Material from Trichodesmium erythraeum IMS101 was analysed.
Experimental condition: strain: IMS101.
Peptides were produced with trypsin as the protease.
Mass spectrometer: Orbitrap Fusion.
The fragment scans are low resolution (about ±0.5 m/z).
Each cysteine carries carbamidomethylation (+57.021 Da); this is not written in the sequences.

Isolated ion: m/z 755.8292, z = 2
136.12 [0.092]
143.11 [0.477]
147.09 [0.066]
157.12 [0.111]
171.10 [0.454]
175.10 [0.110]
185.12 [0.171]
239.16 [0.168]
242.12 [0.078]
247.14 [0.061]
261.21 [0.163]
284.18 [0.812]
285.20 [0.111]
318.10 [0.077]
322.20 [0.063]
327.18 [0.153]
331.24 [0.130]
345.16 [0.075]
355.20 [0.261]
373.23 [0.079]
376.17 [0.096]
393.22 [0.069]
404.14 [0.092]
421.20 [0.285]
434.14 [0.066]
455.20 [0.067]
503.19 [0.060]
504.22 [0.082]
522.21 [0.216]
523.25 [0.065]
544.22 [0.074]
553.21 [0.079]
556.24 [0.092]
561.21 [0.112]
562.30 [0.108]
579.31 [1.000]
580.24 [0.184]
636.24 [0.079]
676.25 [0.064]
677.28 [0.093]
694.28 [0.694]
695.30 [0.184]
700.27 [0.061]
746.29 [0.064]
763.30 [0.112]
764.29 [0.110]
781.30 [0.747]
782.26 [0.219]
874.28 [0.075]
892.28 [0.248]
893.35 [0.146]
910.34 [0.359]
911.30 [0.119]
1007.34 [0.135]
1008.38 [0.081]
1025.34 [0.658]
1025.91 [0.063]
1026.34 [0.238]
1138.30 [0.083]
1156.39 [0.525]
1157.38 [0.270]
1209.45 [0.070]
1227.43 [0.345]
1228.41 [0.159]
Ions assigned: 147.09 [y1 +K]; 261.21 [y2 +N]; 421.20 [y3 +C]; 522.21 [y4 +T]; 579.31 [y5 +G]; 694.28 [y6 +N(deam)]; 781.30 [y7 +S]; 910.34 [y8 +E]; 1025.34 [y9 +D]; 1156.39 [y10 +M]; 1227.43 [y11 +A]; 171.10 [b2 +GI]; 284.18 [b3 +L]; 355.20 [b4 +A]; 404.14 [y3-NH3]; 561.21 [y5-H2O]; 676.25 [y6-H2O]; 677.28 [y6-NH3]; 763.30 [y7-H2O]; 892.28 [y8-H2O]; 1007.34 [y9-H2O]; 1138.30 [y10-H2O]; 1209.45 [y11-H2O]; 143.11 [a2]; 327.18 [a4]; 504.22 [y4-H2O or y9-H2O^2]; 523.25 [y4+i]; 580.24 [y5+i]; 695.30 [y6+i]; 782.26 [y7+i]; 911.30 [y8+i]; 1157.38 [y10+i]; 1228.41 [y11+i]
Best match: GILAMDESN(deam)GTCNK (firm)
Mods: deamidation on N9
Theoretical neutral mass: 1509.6439 Da
Precursor mass error: -0.1 ppm
Share of listed intensity explained: 76%
Bonds covered: 12 of 13
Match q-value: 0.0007
From protein: Probable fructose-bisphosphate aldolase class 1 (Tery_1687, Q114W6)
Taxon: Trichodesmium erythraeum